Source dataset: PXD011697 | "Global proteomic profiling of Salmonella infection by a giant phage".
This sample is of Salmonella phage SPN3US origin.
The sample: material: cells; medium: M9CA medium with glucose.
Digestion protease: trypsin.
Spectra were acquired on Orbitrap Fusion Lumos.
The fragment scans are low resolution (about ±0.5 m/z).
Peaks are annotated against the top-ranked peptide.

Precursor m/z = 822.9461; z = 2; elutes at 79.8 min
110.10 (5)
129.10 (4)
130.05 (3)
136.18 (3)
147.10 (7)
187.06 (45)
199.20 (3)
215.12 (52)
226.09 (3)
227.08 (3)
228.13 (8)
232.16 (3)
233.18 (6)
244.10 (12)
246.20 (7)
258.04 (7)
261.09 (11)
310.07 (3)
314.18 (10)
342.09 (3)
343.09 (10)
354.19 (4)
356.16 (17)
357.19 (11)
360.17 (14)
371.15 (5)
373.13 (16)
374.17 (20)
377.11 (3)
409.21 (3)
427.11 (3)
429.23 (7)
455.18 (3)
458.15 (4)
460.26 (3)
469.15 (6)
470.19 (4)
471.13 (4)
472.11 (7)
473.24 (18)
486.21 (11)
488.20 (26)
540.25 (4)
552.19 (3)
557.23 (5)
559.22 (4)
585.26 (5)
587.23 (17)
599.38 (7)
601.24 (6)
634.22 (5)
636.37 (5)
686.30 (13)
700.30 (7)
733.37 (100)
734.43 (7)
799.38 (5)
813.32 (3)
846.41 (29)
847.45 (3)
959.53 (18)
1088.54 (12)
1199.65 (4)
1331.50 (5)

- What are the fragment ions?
  129.10 [y1-18], 147.10 [y1], 187.06 [a2], 215.12 [b2], 228.13 [y2-18], 246.20 [y2], 314.18 [b3], 356.16 [y3-18], 374.17 [y3], 429.23 [b4], 455.18 [y4-18], 473.24 [y4], 540.25 [b5-17], 557.23 [b5], 636.37 [y5], 686.30 [b6], 733.37 [y6], 734.43 [y6 M+1], 799.38 [b7], 846.41 [y7], 847.45 [y7 M+1], 959.53 [y8], 1088.54 [y9], 1199.65 [y10-17]

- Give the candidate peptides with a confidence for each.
  DVVDQELLPYVQVK
Confidence in the match: 0.99